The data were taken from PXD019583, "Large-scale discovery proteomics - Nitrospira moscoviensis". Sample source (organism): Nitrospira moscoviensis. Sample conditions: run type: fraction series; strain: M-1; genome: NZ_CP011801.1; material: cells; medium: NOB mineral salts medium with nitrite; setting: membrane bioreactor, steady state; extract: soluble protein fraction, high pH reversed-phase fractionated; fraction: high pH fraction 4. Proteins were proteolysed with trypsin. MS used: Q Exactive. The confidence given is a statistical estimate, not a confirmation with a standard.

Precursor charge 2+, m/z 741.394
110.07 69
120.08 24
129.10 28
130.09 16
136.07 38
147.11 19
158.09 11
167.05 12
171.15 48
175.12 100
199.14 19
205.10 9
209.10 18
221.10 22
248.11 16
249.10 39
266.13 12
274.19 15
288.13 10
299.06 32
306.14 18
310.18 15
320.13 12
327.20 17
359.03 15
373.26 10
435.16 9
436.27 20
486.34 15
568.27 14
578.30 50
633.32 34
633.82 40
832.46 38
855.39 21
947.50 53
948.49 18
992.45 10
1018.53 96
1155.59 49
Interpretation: VVQHADC(cam)SVLVVR
ID confidence: almost certain
Alternatives: none in contention
PTMs: carbamidomethylation on C7
Chemical formula: C63H108N20O19S
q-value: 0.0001
Measured neutral mass: 1480.773 Da
Order taken from the database: C7-V9
Ions assigned:
m/z 175.12: y1
m/z 1018.53: y9
m/z 110.07: imm. H
m/z 947.50: y8
m/z 578.30: y10(2+)
m/z 1155.59: y10
m/z 171.15: a2
m/z 633.82: y11-17(2+)
m/z 832.46: y7
m/z 633.32: y11-18(2+)
m/z 199.14: b2
m/z 209.10: int(HA)
m/z 327.20: b3
m/z 486.34: y4
m/z 310.18: b3-17
m/z 274.19: y2
m/z 266.13: int(QH)
m/z 158.09: y1-17
m/z 373.26: y3